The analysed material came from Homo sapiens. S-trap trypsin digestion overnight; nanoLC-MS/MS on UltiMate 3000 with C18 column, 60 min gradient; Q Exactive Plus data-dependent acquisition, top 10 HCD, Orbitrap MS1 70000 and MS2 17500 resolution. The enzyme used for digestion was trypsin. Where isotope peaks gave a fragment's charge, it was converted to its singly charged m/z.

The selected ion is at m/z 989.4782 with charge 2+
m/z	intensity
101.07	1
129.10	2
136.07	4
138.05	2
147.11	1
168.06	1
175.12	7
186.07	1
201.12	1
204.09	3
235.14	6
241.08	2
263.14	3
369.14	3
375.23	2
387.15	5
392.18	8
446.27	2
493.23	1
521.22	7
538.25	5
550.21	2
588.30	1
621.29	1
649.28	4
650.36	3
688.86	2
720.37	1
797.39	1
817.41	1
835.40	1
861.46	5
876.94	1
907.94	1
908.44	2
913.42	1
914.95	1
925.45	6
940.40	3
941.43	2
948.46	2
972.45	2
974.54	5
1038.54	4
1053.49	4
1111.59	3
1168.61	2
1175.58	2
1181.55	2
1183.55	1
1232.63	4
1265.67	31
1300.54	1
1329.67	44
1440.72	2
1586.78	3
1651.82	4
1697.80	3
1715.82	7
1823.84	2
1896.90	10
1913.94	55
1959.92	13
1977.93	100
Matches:
1) YVEEQPGHLQM(+15.99)GFASIR: near certain
Precursor error: +0.2 ppm
Matched intensity: 71%
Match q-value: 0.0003
Species: Homo sapiens
Precursor neutral mass: 1976.942 Da
Ion assignments:
- 175.12: y1+
- 375.23: y3+
- 446.27: y4+
- 650.36: y6+
- 797.39: y7+
- 925.45: y8+
- 1038.54: y9+
- 588.30: y10++
- 1232.63: y11+
- 1329.67: y12+
- 1586.78: y14+
- 1715.82: y15+
- 907.94: y16++
- 263.14: b2+
- 392.18: b3+
- 521.22: b4+
- 649.28: b5+
- 940.40: b8+
- 1053.49: b9+
- 1181.55: b10+
- 861.46: y8-CH4SO+
- 908.44: y8-NH3+
- 974.54: y9-CH4SO+
- 1111.59: y10-CH4SO+
- 1265.67: y12-CH4SO+
- 1440.72: y13-NH3+
- 720.37: y13-H2O++
- 1651.82: y15-CH4SO+
- 1697.80: y15-H2O+
- 235.14: a2+
- 493.23: a4+
- 621.29: a5+
- 1977.93: parent+
- 369.14: internal EEQ-H2O
- 387.15: internal EEQ
- 101.07: Q immonium
- 136.07: Y immonium